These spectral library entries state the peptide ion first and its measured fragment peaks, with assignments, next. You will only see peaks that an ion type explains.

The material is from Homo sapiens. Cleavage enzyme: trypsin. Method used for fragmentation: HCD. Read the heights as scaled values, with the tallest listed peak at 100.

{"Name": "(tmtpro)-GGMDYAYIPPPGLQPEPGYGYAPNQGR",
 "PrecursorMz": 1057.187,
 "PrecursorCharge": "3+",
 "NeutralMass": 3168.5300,
 "msms": {"136.076": [100.0, "imm(Y)"],"155.082": [13.6, "internal PG"],"167.118": [6.7, "internal PP-CO"],"175.119": [5.5, "y1"],"195.113": [8.3, "internal PP"],"252.135": [7.3, "internal PPG"],"268.166": [7.7, "internal PGL"],"349.187": [6.5, "internal PPPG"],"362.237": [4.3, "b1"],"365.219": [11.2, "internal PPGL"],"396.224": [13.2, "internal PGLQ"],"419.257": [4.0, "b2"],"462.271": [8.4, "internal PPPGL"],"493.277": [19.2, "internal PPGLQ"],"550.300": [9.3, "b3"],"554.269": [6.5, "y5-NH3"],"571.294": [23.5, "y5"],"590.278": [6.1, "y11²⁺"],"590.329": [18.6, "internal PPPGLQ"],"642.330": [10.6, "y6"],"665.326": [61.1, "b4"],"800.393": [6.5, "a5"],"805.397": [4.0, "y7"],"828.389": [39.4, "b5"],"862.415": [11.4, "y8"],"871.431": [9.0, "a6"],"899.427": [91.5, "b6"],"949.462": [19.2, "y18²⁺"],"997.990": [7.3, "y19²⁺"],"1034.494": [19.7, "a7"],"1062.490": [66.3, "b7"],"1082.499": [4.3, "y10"],"1083.503": [4.6, "y10 M+1"],"1147.581": [4.6, "a8"],"1148.583": [4.6, "a8 M+1"],"1175.573": [17.6, "b8"],"1176.576": [20.6, "b8 M+1"],"1179.552": [37.2, "y11"],"1180.555": [44.8, "y11 M+1"],"1405.648": [38.9, "y13"],"1406.650": [63.6, "y13 M+1"],"1800.867": [6.6, "y17"],"1994.968": [4.7, "y19"],"1995.972": [10.1, "y19 M+1"]}}
Match probability: 99%